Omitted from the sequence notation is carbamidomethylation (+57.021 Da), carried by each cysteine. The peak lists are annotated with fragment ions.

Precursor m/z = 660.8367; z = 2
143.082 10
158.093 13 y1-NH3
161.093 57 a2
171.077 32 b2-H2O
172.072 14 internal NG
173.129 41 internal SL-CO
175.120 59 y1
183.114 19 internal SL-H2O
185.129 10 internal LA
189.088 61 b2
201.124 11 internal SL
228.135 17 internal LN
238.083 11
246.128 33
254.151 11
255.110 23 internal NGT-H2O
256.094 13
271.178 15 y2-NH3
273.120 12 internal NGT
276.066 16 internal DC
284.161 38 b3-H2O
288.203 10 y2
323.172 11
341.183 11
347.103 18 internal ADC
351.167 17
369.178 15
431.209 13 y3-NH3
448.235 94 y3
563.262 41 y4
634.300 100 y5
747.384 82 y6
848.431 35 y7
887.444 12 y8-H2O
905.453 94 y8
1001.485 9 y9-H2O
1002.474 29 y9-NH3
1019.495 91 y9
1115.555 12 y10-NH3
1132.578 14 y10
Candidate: TSLNGTLADCIR [0.99]
Mods: only the fixed ones | Chemical formula: C53H93N17O20S | Calculated mass: 1319.6503 Da | Precursor error: +6.4 ppm | Matched intensity: 89% | Bond coverage: 10 of 11 | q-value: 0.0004 | Protein: Arginine kinase (MGAL_10B039074, A0A8B6G3L2) | Species: Mytilus galloprovincialis | Neutral mass: 1319.659 Da | Order not fixed by the main ion series: T1-S2

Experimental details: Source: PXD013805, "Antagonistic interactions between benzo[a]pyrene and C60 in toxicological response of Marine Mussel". The biological source of the sample is Mytilus galloprovincialis. Sample details: material: digestive gland. Protease: trypsin. Spectra from LTQ Orbitrap Velos.